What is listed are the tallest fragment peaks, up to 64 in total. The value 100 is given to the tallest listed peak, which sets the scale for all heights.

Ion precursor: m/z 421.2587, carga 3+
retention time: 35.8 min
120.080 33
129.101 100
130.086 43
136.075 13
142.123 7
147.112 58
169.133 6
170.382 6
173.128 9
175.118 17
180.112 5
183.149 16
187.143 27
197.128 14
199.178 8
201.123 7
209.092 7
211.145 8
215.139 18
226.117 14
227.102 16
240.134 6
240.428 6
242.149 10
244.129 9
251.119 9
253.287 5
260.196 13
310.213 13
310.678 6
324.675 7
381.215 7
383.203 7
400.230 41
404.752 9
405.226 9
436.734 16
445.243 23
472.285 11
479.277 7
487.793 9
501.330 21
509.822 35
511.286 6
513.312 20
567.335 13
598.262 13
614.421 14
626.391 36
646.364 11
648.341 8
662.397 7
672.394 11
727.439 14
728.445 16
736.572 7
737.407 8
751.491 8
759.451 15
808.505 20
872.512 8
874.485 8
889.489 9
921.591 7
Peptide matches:
1. KDPLGHLGAIIK (confidence 0.99)
Formula: C58H100N16O15 | Calculated monoisotopic mass: 1260.7554 Da | Precursor error: -0.9 ppm | Intensity explained: 51% | Source protein: DEAD-box ATP-dependent RNA helicase rde-12 (rde-12, P90897) | Taxon: Caenorhabditis elegans | Residues the ladder does not order: G8-A9
Annotated peaks: [(129.101, "y1-H2O"), (130.086, "y1-NH3"), (147.112, "y1"), (187.143, "y3 2+"), (226.117, "b2-H2O"), (227.102, "b2-NH3"), (242.149, "internal-LGA"), (244.129, "b2"), (260.196, "y2"), (324.675, "b6 2+"), (381.215, "b7 2+"), (404.752, "y8 2+"), (436.734, "b9-NH3 2+"), (445.243, "b9 2+"), (501.330, "y5"), (509.822, "y10 2+"), (511.286, "b5"), (567.335, "y11 2+"), (614.421, "y6"), (648.341, "b6"), (751.491, "y7"), (808.505, "y8"), (889.489, "b9"), (921.591, "y9")]

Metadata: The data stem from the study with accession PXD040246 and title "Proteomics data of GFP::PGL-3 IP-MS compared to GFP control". The origin of the sample is Caenorhabditis elegans. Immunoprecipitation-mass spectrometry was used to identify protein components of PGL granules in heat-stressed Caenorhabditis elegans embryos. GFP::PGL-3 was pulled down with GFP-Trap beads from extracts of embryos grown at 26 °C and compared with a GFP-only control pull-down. Sample details: material: embryos; treatment: heat stress (26 °C); extract: GFP-Trap immunoprecipitation. Cleavage enzyme: trypsin. Tandem mass spectra were obtained on Orbitrap Exploris 480 by means of HCD fragmentation.